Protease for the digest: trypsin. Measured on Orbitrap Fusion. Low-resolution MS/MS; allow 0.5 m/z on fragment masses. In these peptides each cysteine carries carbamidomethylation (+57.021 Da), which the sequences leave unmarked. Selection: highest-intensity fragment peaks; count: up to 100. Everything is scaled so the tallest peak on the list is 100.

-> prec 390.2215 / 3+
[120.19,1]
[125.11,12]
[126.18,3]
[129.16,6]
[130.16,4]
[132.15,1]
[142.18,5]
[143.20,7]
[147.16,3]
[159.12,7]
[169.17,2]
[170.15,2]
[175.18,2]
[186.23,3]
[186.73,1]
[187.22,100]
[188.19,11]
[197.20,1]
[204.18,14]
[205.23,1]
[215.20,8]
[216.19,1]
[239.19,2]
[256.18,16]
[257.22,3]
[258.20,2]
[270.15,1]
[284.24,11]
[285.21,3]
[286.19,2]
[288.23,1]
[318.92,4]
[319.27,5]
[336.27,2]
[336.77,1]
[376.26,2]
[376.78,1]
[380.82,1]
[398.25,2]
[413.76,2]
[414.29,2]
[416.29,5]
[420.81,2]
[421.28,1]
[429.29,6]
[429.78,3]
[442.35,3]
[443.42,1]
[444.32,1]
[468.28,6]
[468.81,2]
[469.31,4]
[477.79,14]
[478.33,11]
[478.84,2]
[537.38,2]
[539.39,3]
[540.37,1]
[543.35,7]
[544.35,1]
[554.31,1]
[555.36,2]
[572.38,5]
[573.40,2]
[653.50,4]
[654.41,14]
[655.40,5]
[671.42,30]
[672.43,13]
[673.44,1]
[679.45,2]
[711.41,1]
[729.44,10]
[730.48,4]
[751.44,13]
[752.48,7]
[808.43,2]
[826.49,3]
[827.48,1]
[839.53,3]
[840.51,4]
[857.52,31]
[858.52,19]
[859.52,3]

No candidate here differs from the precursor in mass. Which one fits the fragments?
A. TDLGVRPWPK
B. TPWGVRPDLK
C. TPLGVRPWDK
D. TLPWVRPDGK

D. b and y ions that find a matching peak: 4 for A, 4 for B, 4 for C and 13 for D.

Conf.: very high, 99%
Annotated peaks: 129.16 y(1)-H2O; 147.16 y(1); 159.12 W immonium; 187.22 a(2); 204.18 y(2); 215.20 b(2); 284.24 a(3); 319.27 y(3); 336.27 y(6)^2+; 398.25 y(4)-H2O; 416.29 y(4); 429.29 y(7)^2+; 477.79 y(8)^2+; 555.36 y(5)-NH3; 572.38 y(5); 573.40 y(5) M+1; 654.41 y(6)-NH3; 655.40 y(6)-NH3 M+1; 671.42 y(6); 672.43 y(6) M+1; 839.53 y(7)-H2O; 840.51 y(7)-NH3; 857.52 y(7); 858.52 y(7) M+1